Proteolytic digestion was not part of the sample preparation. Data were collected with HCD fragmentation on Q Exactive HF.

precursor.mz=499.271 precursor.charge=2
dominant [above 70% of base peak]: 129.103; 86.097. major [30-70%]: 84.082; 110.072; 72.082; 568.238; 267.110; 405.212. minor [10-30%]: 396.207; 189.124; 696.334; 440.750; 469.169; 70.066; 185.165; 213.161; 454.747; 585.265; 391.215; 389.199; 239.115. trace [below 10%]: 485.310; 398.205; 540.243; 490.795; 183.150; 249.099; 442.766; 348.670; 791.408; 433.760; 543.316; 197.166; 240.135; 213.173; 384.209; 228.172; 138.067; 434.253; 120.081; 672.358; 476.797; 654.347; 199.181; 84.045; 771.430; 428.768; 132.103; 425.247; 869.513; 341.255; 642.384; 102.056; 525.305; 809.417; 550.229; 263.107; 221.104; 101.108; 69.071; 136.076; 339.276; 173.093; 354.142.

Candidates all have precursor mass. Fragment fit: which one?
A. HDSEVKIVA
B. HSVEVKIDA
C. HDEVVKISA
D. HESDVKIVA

Choose D, HESDVKIVA. Matched fragment ions of the b and y series: 8 for A, 1 for B, 1 for C and 10 for D.

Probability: 99%
Ions assigned: 189.12 = y2, 267.11 = b2, 354.14 = b3, 469.17 = b4, 568.24 = b5, 696.33 = b6, 348.67 = b6^2, 809.42 = b7, 405.21 = b7^2, 454.75 = b8^2, 249.10 = b2-18, 550.23 = b5-18, 791.41 = b7-18, 396.21 = b7-18^2, 239.12 = a2, 540.24 = a5, 185.17 = internal IV-28, 213.16 = internal IV, 228.17 = internal VK, 341.26 = internal VKI, 72.08 = imm(V), 84.05 = imm(E-18), 84.08 = imm(K-17), 86.10 = imm(L/I), 101.11 = imm(K), 102.06 = imm(E), 110.07 = imm(H)